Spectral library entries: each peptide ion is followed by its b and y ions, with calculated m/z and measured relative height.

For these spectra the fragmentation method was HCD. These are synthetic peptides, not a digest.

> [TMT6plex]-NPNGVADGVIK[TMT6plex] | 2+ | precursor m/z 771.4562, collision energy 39
344.21	100 = b1
376.28	52 = y1
441.27	7 = b2
489.36	28 = y2
555.31	8 = b3
588.43	4 = y3
599.85	3 = y10(2+)
612.33	12 = b4
645.45	52 = y4
711.40	12 = b5
760.48	11 = y5
782.44	5 = b6
831.51	16 = y6
897.46	18 = b7
930.58	2 = y7
954.48	7 = b8
987.60	6 = y8
1053.55	7 = b9
1101.65	2 = y9
1166.64	4 = b10
1198.70	17 = y10

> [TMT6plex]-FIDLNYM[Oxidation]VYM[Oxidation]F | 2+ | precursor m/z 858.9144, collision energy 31
166.09	2 = y1
313.12	28 = y2
377.24	5 = b1
476.18	13 = y3
490.32	7 = b2
605.35	27 = b3
718.43	18 = b4
832.48	100 = b5
995.54	63 = b6
1142.58	61 = b7
1241.64	35 = b8
1404.71	10 = b9

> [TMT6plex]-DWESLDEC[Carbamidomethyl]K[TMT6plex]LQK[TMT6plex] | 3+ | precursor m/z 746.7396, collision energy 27
345.20	18 = b1
376.28	9 = y1
504.33	9 = y2
567.86	27 = y5(2+)
632.38	100 = y6(2+)
660.32	18 = b3
689.89	18 = y7(2+)
789.95	27 = y9(2+)
811.40	18 = b9(2+)
867.94	18 = b10(2+)
931.97	18 = b11(2+)
947.51	27 = y11(2+)
975.46	36 = b6

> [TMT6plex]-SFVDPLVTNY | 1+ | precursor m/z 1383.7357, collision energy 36
317.20	18 = b1
464.27	31 = b2
563.34	19 = b3
678.37	100 = b4
775.42	11 = b5
888.50	16 = b6
987.57	4 = b7

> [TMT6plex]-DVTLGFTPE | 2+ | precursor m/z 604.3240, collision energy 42
148.06	4 = y1
245.11	100 = y2
345.20	27 = b1
346.16	4 = y3
444.27	23 = b2
545.31	46 = b3
658.40	26 = b4
715.42	79 = b5
862.49	17 = b6
963.53	2 = b7

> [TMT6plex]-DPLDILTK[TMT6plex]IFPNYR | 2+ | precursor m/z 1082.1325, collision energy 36
175.12	10 = y1
345.20	100 = b1
549.28	20 = y4
555.33	8 = b3
634.37	5 = y8(2+)
670.36	57 = b4
696.35	14 = y5
734.46	6 = b9(2+)
747.46	28 = y10(2+)
783.45	11 = b5
808.00	12 = b10(2+)
809.43	6 = y6
896.53	8 = b6
910.04	92 = y13(2+)
1166.69	7 = y7
1267.74	10 = y8
1354.83	5 = b8
1380.82	11 = y9
1493.90	19 = y10
1819.07	17 = y13

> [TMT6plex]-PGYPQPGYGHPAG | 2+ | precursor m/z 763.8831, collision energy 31
244.13	100 = y3
381.19	10 = y4
438.21	10 = y5
547.31	11 = b3
601.27	4 = y6
642.32	98 = b10(2+)
644.36	1 = b4
658.29	2 = y7
690.85	14 = b11(2+)
726.37	25 = b12(2+)
755.35	44 = y8
772.42	98 = b5
926.49	10 = b7
980.46	3 = y10
1089.56	20 = b8
1146.58	50 = b9
1283.64	27 = b10